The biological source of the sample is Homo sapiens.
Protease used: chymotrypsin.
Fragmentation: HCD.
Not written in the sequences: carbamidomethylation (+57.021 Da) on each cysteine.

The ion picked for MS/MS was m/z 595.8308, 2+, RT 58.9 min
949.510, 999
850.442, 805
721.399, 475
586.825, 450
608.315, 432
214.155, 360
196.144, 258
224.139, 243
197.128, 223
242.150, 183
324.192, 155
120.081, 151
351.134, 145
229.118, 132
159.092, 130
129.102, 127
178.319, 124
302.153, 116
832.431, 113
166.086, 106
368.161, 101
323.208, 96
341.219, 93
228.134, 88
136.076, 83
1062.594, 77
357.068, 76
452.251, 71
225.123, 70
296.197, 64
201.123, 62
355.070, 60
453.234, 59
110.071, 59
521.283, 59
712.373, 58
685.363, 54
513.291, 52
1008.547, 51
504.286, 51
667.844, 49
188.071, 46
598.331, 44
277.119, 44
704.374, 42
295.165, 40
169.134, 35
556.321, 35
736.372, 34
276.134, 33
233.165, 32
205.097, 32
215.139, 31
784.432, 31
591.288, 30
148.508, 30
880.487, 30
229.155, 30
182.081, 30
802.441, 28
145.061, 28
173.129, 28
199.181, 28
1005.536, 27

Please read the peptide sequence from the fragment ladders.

Precursor neutral mass is 1189.647 Da (m/z 595.8308, charge state 2+).

We read the y series from the C-terminus, starting from water plus a proton (19.018):
y1 166.086: +147.068 = F
y? 521.283: +355.197 = a gap that this step does not resolve
y? 608.315: +87.032 = S
y? 721.399: +113.084 = L/I
y? 850.442: +129.043 = E
y? 949.510: +99.068 = V
y? 1062.594: +113.084 = L/I
Beyond the last y ion, up to the whole peptide (MH+): 128.06 = Q

Take a proton (1.007) as the start and read the b series from the N-terminus:
b2 242.150: +241.143 = tentatively L/I + Q, order unknown
b3 341.219: +99.069 = V

Putting the steps together: QLVELS[355.197 Da]F. This is not a full sequence. Mass does not tell L from I, so L stands for either.

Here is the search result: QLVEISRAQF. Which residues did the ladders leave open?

The gap of 355.197 is RAQ, calculated 355.197.
Total: 1189.646 Da calculated, 1189.647 Da from the precursor.

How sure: secure
Identified fragments:
m/z 949.510: y8
m/z 850.442: y7
m/z 721.399: y6
m/z 586.825: precursor-H2O²⁺
m/z 608.315: y5
m/z 214.155: a2
m/z 224.139: b2-H2O
m/z 242.150: b2
m/z 324.192: b3-NH3
m/z 120.081: imm. F
m/z 229.118: int. VE
m/z 832.431: y7-H2O
m/z 166.086: y1
m/z 323.208: b3-H2O
m/z 341.219: b3
m/z 1062.594: y9
m/z 452.251: b4-H2O
m/z 225.123: b2-NH3
m/z 201.123: int. IS
m/z 453.234: b4-NH3
m/z 521.283: y4
m/z 513.291: b9²⁺
m/z 1008.547: b9-NH3
m/z 504.286: b9-H2O²⁺
m/z 277.119: y2-NH3
m/z 704.374: y6-NH3
m/z 276.134: y2-H2O
m/z 591.288: y5-NH3
m/z 880.487: b8-NH3
m/z 173.129: int. IS-CO